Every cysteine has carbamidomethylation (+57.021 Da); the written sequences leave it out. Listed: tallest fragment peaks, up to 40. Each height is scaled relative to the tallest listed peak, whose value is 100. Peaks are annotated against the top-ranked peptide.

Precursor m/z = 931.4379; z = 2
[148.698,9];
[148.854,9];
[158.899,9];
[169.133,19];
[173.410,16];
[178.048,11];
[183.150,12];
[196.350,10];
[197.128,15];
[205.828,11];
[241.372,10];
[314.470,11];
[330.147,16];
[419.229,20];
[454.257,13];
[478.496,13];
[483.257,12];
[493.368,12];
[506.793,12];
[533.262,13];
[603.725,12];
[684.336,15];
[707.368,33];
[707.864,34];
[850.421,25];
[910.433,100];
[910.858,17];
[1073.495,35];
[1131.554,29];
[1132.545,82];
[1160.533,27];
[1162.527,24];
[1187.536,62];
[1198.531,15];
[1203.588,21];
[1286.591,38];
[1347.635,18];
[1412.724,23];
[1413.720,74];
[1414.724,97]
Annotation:
684.336: y5
910.433: y7
1073.495: y8
1187.536: y9
1160.533: b10-H2O
Possible sequences:
1. VLDTM(+15.99)VNYPEFNEFK, high, 90%
Modified residues: oxidation on M5
Molecular formula: C85H124N18O27S
Theoretical neutral mass: 1860.8604 Da
Bond coverage: 4 of 14
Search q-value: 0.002
Taxon: Ferrimicrobium acidiphilum
Neutral mass: 1860.861 Da
Residues whose order the peaks leave open: V1-V6, P9-E10, F11-K15

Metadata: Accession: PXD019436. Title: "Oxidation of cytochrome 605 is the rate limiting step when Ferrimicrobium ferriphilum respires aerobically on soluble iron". The sample originates from Ferrimicrobium acidiphilum DSM 19497. Sample details: strain: DSM 19497; material: cells. Proteins were cut into peptides with trypsin. How were the spectra acquired? On Orbitrap Fusion, using HCD.